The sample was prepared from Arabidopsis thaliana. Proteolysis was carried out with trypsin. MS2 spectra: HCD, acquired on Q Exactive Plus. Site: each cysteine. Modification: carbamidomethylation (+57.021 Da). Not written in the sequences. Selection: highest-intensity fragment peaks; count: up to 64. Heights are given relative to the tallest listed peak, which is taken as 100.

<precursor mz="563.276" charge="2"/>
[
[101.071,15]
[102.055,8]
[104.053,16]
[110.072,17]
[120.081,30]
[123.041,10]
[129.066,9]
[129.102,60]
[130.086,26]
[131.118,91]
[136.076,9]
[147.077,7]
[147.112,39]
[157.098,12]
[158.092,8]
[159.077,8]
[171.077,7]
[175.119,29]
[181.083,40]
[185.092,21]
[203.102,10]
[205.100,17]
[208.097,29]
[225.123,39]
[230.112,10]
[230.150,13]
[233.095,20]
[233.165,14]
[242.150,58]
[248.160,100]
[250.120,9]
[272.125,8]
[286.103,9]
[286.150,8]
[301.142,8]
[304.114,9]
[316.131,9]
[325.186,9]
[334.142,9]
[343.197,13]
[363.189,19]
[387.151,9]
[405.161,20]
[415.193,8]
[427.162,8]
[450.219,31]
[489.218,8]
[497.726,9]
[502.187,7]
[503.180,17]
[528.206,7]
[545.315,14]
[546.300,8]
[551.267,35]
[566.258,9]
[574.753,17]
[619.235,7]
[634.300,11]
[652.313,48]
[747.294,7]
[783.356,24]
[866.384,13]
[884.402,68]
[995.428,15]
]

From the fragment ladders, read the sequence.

The precursor's neutral mass is 1124.537 Da, given m/z 563.276 and charge 2+.

y ladder from the C-terminus, baseline water + proton = 19.018:
y1 147.112: +128.094 = K
y2 248.160: +101.048 = T
y3 363.189: +115.029 = D
y4 450.219: +87.030 = S
y5 551.267: +101.048 = T
y6 652.313: +101.046 = T
y7 783.356: +131.043 = M
y8 884.402: +101.046 = T
MH+ - last y ion: 241.14 = a gap, perhaps L/I + Q

Series: b; read from: N-terminus; start: a proton (1.007):
b2 242.150: +241.143 = a gap, perhaps L/I + Q
b3 343.197: +101.047 = T

Sequence with mass gaps: [241.143]TMTTSDTK.

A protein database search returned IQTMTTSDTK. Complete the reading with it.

- IQ: calculated 241.143, observed 241.143
Calculated mass 1124.538 Da; observed 1124.537 Da.

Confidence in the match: 99%
Peak assignments: 101.07 (imm(Q)), 104.05 (imm(M)), 129.10 (y1-18), 130.09 (y1-17), 147.11 (y1), 185.09 (internal TT-18), 203.10 (internal TT), 205.10 (internal TM-28), 225.12 (b2-17), 230.11 (internal QT), 230.15 (y2-18), 233.10 (internal TM), 242.15 (b2), 248.16 (y2), 286.10 (internal TSD-18), 304.11 (internal TSD), 316.13 (internal TMT-18), 325.19 (b3-18), 334.14 (internal TMT), 343.20 (b3), 363.19 (y3), 405.16 (internal TTSD), 450.22 (y4), 497.73 (y9-18^2), 551.27 (y5), 634.30 (y6-18), 652.31 (y6), 783.36 (y7), 866.38 (y8-18), 884.40 (y8), 995.43 (y9-17)